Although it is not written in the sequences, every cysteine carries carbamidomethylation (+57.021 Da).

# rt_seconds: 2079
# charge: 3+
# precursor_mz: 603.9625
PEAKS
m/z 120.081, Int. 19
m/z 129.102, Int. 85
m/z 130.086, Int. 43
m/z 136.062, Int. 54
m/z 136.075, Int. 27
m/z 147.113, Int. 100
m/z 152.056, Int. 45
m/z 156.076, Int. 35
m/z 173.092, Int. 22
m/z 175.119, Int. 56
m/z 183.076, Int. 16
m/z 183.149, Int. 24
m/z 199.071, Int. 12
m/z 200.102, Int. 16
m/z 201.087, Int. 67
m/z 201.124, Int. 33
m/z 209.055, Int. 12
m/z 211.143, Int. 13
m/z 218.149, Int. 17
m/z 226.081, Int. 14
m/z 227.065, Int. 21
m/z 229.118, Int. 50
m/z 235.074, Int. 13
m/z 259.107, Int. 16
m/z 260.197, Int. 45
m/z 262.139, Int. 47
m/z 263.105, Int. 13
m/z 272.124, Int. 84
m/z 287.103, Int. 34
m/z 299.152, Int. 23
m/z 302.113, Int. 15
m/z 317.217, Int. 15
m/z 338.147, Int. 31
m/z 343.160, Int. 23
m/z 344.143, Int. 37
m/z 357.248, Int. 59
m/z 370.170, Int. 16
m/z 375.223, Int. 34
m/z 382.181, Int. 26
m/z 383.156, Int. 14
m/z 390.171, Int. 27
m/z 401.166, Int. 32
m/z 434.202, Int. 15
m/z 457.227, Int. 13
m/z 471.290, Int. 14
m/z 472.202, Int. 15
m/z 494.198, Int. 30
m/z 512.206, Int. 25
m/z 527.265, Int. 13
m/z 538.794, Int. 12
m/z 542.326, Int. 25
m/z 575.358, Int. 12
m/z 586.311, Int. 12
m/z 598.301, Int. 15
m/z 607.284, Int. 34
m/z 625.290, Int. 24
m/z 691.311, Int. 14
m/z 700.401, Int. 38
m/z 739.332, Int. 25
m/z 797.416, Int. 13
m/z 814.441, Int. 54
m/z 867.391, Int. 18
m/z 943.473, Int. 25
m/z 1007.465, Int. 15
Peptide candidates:
* AEHSSINQENGTANPIK (prob. 99%)
Formula: C74H120N24O29; Calculated mass: 1808.8653 Da; Error: +0.2 ppm; Backbone bonds with an ion: 13 of 16; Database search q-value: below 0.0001; Protein's organism: Homo sapiens; Observed mass: 1808.866 Da; Residues the ladder does not order: A1-E2, G11-T12
Ion assignments: 129.10 y1-H2O, 130.09 y1-NH3, 147.11 y1, 173.09 a2, 183.08 b2-H2O, 183.15 int(PI-CO), 201.09 b2, 201.12 int(SI), 211.14 int(PI), 260.20 y2, 338.15 b3, 357.25 y3, 370.17 b7 2+, 434.20 b8 2+, 471.29 y4, 494.20 b5-H2O, 512.21 b5, 527.27 y10-H2O 2+, 542.33 y5, 607.28 b6-H2O, 625.29 b6, 700.40 y7, 739.33 b7, 797.42 y8-NH3, 814.44 y8, 867.39 b8, 943.47 y9

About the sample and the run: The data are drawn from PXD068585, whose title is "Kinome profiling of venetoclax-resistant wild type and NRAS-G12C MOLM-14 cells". The sample is from Homo sapiens. Conditions of this sample: strain: MOLM-14; material: cells; genotype: NRAS G12C; extract: multiplexed kinase inhibitor bead enrichment. The protease used was trypsin. Acquired on Q Exactive HF with HCD.